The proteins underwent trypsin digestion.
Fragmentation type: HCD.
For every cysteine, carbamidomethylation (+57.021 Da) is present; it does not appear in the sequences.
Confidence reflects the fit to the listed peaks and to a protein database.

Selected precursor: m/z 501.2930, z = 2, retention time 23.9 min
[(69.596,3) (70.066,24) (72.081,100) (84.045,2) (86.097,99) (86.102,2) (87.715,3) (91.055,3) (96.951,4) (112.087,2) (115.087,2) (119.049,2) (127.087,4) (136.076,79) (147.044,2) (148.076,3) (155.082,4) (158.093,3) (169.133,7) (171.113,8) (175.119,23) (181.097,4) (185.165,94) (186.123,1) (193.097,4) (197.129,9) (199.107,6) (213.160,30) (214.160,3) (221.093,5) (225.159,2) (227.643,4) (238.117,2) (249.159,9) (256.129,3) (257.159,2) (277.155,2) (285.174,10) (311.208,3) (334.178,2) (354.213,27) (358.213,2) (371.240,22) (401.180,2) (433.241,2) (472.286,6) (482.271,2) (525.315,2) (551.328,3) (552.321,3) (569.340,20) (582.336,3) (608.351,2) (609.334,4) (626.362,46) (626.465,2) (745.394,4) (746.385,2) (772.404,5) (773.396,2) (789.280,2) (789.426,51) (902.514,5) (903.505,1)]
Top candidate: VLYGPTPVR
Match confidence: 99%
Theoretical neutral mass: 1000.5706 Da
Mass error: +0.9 ppm
Share of listed intensity explained: 93%
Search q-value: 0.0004
Residues the ladder does not order: P7-V8
Peaks accounted for: 72.081 imm V; 86.097 imm L/I; 185.165 a2; 136.076 imm Y; 789.426 y7; 626.362 y6; 213.160 b2; 354.213 y3-NH3; 70.066 imm P; 175.119 y1; 371.240 y3; 569.340 y5; 285.174 y5++; 197.129 int PV; 249.159 int LY-CO; 171.113 int PT-CO; 169.133 int PV-CO; 199.107 int PT; 472.286 y4; 902.514 y8; 772.404 y7-NH3; 221.093 int YG; 609.334 y6-NH3; 181.097 int PT-H2O; 155.082 int GP; 127.087 int GP-CO; 227.643 y4-H2O++; 193.097 int YG-CO; 256.129 int GPT; 158.093 y1-NH3; 551.328 y5-H2O; 277.155 int LY; 257.159 y2-NH3; 112.087 imm R-NH3; 238.117 int GPT-H2O; 608.351 y6-H2O; 334.178 int LYG; 433.241 b4; 358.213 b3-H2O